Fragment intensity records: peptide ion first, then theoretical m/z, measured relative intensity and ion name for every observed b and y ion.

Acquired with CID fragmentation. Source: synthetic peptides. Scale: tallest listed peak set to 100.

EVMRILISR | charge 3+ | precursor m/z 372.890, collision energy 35
131.579 1 y2++
175.119 50 y1
188.121 16 y3++
229.118 3 b2
258.634 3 b4++
262.151 33 y2
301.205 3 y5++
315.176 3 b5++
360.159 3 b3
375.235 100 y3
379.256 15 y6++
444.776 21 y7++
488.319 19 y4
494.310 1 y8++
516.260 1 b4
601.403 2 y5
629.344 1 b5
742.428 1 b6

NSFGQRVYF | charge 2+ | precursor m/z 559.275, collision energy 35
166.086 16 y1
202.082 8 b2
329.150 58 y2
345.670 1 b6++
349.151 21 b3
356.692 1 y5++
385.203 1 y6++
395.204 9 b7++
406.172 9 b4
428.218 7 y3
458.737 23 y7++
476.735 100 b8++
502.253 8 y8++
534.231 6 b5
584.319 13 y4
690.332 10 b6
712.378 6 y5
769.399 50 y6
789.400 78 b7
916.468 29 y7
952.464 69 b8
1003.500 1 y8

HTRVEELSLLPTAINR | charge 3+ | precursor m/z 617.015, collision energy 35
175.119 1 y1
198.111 1 b3++
239.114 1 b2
289.162 1 y2
312.167 1 b5++
336.195 17 y6++
392.737 4 y7++
395.215 1 b3
402.246 2 y3
433.230 3 b7++
449.279 1 y8++
473.283 4 y4
476.746 8 b8++
494.283 1 b4
533.288 48 b9++
549.338 2 y10++
574.331 9 y5
589.830 88 b10++
623.326 1 b5
638.356 2 b11++
671.383 100 y6
678.380 6 y12++
688.880 2 b12++
724.399 4 b13++
752.369 4 b6
780.941 2 b14++
784.468 10 y7
837.962 2 b15++
856.489 4 y15++
865.453 2 b7
897.552 3 y8
952.485 2 b8
984.584 1 y9
1065.569 6 b9
1097.668 1 y10
1178.653 7 b10
1226.710 1 y11
1275.706 1 b11

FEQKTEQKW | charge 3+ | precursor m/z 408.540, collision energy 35
167.100 1 y2++
205.097 20 y1
231.129 5 y3++
267.140 1 b4++
277.118 31 b2
295.650 1 y4++
317.663 2 b5++
333.192 5 y2
346.174 4 y5++
382.185 4 b6++
410.222 1 y6++
446.214 1 b7++
461.251 9 y3
474.251 100 y7++
510.261 52 b8++
533.272 3 b4
538.772 35 y8++
590.293 2 y4
634.320 1 b5
691.341 3 y5
763.362 1 b6
819.436 1 y6
891.421 1 b7

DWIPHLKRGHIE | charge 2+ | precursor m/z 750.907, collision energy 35
261.145 3 y2
302.114 1 b2
370.214 1 y6++
398.203 1 y3
415.198 2 b3
455.225 11 y4
495.286 1 y8++
512.250 1 b4
543.812 1 y9++
552.309 1 b9++
600.354 1 y10++
611.326 2 y5
620.839 100 b10++
649.309 3 b5
677.381 54 b11++
693.394 35 y11++
739.421 2 y6
762.393 1 b6
852.505 1 y7
890.488 1 b7
989.564 1 y8
1046.589 1 b8
1086.617 1 y9
1103.611 1 b9
1199.701 1 y10
1240.670 3 b10
1353.754 1 b11

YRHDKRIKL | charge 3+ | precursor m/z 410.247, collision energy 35
132.102 1 y1
187.144 1 y3++
229.119 1 b3++
260.197 1 y2
265.195 1 y4++
286.632 1 b4++
329.242 100 y5++
350.680 1 b5++
386.756 1 y6++
428.730 1 b6++
455.285 1 y7++
457.231 1 b3
485.272 1 b7++
529.382 1 y4
533.336 1 y8++
549.320 10 b8++
572.258 50 b4
657.477 1 y5
700.353 1 b5
772.504 1 y6
856.454 1 b6

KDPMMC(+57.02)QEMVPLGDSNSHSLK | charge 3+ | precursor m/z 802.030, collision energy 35
244.129 1 b2
260.197 1 y2
286.164 1 y5++
302.135 1 b5++
341.182 1 b3
343.185 1 y6++
347.229 2 y3
382.150 1 b6++
386.701 3 y7++
444.215 1 y8++
446.180 1 b7++
472.222 6 b4
472.725 6 y9++
484.288 1 y4
510.701 7 b8++
529.267 6 y10++
571.320 3 y5
576.221 10 b9++
577.794 100 y11++
603.263 6 b5
625.755 16 b10++
627.328 8 y12++
674.282 6 b11++
685.363 4 y6
692.848 4 y13++
730.824 6 b12++
757.369 8 y14++
759.335 19 b13++
763.294 5 b6
772.395 10 y7
821.399 1 y15++
860.364 2 b15++
887.422 8 y8
891.352 3 b7
901.414 8 y16++
917.386 2 b16++
944.443 31 y9
960.902 3 b17++
966.934 5 y17++
1020.395 10 b8
1029.431 5 b18++
1032.454 2 y18++
1057.527 10 y10
1072.947 5 b19++
1080.981 41 y19++
1129.489 8 b20++
1138.494 17 y20++
1151.435 16 b9
1154.580 92 y11
1250.504 59 b10
1253.648 3 y12
1347.556 1 b11
1384.689 1 y13
1460.641 1 b12
1513.732 1 y14
1517.662 1 b13
1632.689 1 b14
1641.790 1 y15
1801.821 1 y16

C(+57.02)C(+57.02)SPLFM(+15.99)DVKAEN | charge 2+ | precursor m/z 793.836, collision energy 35
262.103 2 y2
321.069 16 b2
333.140 6 y3
338.169 1 y6++
408.101 23 b3
461.235 27 y4
485.221 2 y8++
505.153 3 b4
560.304 20 y5
590.289 17 y10++
618.237 15 b5
627.769 4 b10++
633.805 9 y11++
663.288 37 b11++
675.331 22 y6
713.821 16 y12++
727.809 100 b12++
765.306 36 b6
822.366 23 y7
912.341 15 b7
969.435 27 y8
1027.368 15 b8
1082.519 4 y9
1126.437 31 b9
1179.571 50 y10
1254.532 15 b10
1266.604 24 y11
1325.569 10 b11
1426.634 1 y12
1454.611 2 b12

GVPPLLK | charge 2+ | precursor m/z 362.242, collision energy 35
147.113 1 y1
157.097 20 b2
254.150 1 b3
260.197 1 y2
284.197 100 y5++
333.731 3 y6++
351.203 1 b4
373.281 1 y3
464.287 1 b5
470.334 1 y4
567.386 84 y5
577.371 1 b6
666.455 1 y6

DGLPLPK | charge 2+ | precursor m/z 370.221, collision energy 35
147.113 1 y1
173.056 3 b2
227.655 10 y4++
244.166 7 y2
284.197 2 y5++
286.140 47 b3
312.708 1 y6++
357.250 1 y3
383.193 1 b4
454.302 100 y4
496.277 3 b5
567.386 5 y5
593.329 1 b6
624.408 1 y6

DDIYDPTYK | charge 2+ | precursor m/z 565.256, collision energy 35
231.061 9 b2
254.642 1 y4++
310.176 1 y2
312.155 1 y5++
344.145 18 b3
393.687 1 y6++
411.224 1 y3
450.229 12 y7++
507.209 15 b4
508.277 21 y4
622.235 10 b5
623.304 43 y5
719.288 1 b6
786.367 100 y6
820.336 1 b7
899.451 18 y7
983.399 2 b8
1014.478 1 y8

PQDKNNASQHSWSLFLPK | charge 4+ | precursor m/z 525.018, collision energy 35
179.128 1 y3++
226.119 27 b2
235.124 6 b4++
244.166 42 y2
292.145 6 b5++
341.146 31 b3
349.167 8 b6++
352.721 6 y6++
357.250 13 y3
372.206 22 y9+++
374.176 40 b10+++
403.187 76 b11+++
428.201 12 b8++
443.903 9 y11+++
445.760 11 y7++
465.213 39 b12+++
467.582 26 y12+++
469.241 37 b4
489.276 77 y8++
492.231 34 b9++
494.224 34 b13+++
504.318 94 y4
543.611 20 y14+++
560.760 80 b10++
583.283 13 b5
604.276 24 b11++
617.402 52 y5
618.636 81 b16+++
621.835 20 y10++
624.651 85 y16+++
665.351 82 y11++
697.316 12 b12++
697.326 12 b6
704.434 100 y6
740.832 12 b13++
757.891 14 y13++
768.363 5 b7
797.374 50 b14++
814.913 12 y14++
855.396 2 b8
870.908 29 b15++
878.960 9 y15++
890.513 33 y7
927.450 9 b16++
936.474 4 y16++
977.545 14 y8
983.454 2 b9
1114.604 2 y9
1120.513 3 b10
1242.663 1 y10
1593.740 1 b14

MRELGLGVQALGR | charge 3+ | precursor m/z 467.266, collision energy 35
173.116 1 y3++
175.119 2 y1
208.634 1 y4++
209.099 1 b3++
232.140 26 y2
272.664 23 y5++
288.149 1 b2
294.152 1 b5++
322.198 7 y6++
345.224 36 y3
350.694 17 b6++
350.709 17 y7++
379.205 6 b7++
407.251 2 y8++
416.262 63 y4
417.191 12 b3
428.739 100 b8++
435.761 2 y9++
492.768 51 b9++
528.287 54 b10++
530.276 3 b4
544.320 92 y5
556.825 2 y11++
584.829 35 b11++
587.297 8 b5
613.340 2 b12++
634.875 1 y12++
643.389 8 y6
700.381 24 b6
700.410 24 y7
757.403 11 b7
856.471 11 b8
984.530 1 b9
1055.567 2 b10